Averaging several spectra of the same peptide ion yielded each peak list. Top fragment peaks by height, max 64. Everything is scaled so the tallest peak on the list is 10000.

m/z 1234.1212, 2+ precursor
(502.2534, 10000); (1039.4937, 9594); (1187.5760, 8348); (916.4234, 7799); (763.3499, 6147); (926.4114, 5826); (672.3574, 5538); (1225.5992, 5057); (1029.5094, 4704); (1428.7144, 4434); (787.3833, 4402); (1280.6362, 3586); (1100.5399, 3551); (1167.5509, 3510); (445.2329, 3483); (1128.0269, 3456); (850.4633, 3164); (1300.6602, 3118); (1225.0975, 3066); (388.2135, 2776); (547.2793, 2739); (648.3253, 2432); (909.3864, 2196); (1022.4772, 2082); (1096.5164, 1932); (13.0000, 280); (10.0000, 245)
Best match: LVGYNTDYIGAISAIEDGIGGPGSK
Chance of being right: 99%
Elemental formula: C109H171N27O38; Theoretical neutral mass: 2466.2278 Da; Share of listed intensity explained: 97%; Backbone bonds with an ion: 17 of 24; Stretches of unproven order: L1-V2, G3-N5, G18-I19, P22-K25
Labelled peaks: y6 (502.2534); b9 (1039.4937); y13 (1187.5760); y10 (916.4234); b7 (763.3499); b8 (926.4114); y8 (672.3574); precursor-NH3++ (1225.5992); y11 (1029.5094); y16 (1428.7144); y9 (787.3833); b12 (1280.6362); y12 (1100.5399); b11 (1167.5509); y5 (445.2329); y23++ (1128.0269); y14 (1300.6602); precursor-H2O++ (1225.0975); y4 (388.2135); b5 (547.2793); b6 (648.3253); b8-NH3 (909.3864); b9-NH3 (1022.4772); b10 (1096.5164)

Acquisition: The sample is from Zea mays. The experiment used CID for fragmentation.